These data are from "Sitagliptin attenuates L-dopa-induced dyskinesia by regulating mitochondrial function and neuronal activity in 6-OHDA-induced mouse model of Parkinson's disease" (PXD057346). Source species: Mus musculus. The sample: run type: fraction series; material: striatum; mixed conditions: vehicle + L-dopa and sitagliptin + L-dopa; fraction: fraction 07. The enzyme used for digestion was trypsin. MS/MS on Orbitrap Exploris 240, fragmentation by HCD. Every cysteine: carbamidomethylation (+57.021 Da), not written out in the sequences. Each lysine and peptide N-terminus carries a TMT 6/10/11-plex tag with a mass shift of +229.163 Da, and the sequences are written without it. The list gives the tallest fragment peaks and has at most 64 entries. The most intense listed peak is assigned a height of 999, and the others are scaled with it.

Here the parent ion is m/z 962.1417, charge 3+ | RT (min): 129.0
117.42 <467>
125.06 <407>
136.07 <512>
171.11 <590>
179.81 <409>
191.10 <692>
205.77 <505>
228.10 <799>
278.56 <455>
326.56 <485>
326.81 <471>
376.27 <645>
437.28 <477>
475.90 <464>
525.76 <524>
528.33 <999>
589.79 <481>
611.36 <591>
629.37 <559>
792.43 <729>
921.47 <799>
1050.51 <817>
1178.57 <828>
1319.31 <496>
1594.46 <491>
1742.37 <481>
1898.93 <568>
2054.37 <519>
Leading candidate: NIATYEEQLVALFGTNM(+15.99)DIVEPTA (90%)
Modified residues: oxidation on M17; Formula: C125[13C]4H203N28[15N]O43S; Precursor error: -13.2 ppm; Matched intensity: 44%; Bond coverage: 7 of 23; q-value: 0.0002; Order taken from the database: N1-A3, L9-P22, T23-A24
Explained peaks: {"136.07": "imm. Y", "171.11": "internal VA", "191.10": "y2", "528.33": "b3", "611.36": "b4-18", "629.37": "b4", "792.43": "b5", "921.47": "b6", "1050.51": "b7", "1178.57": "b8"}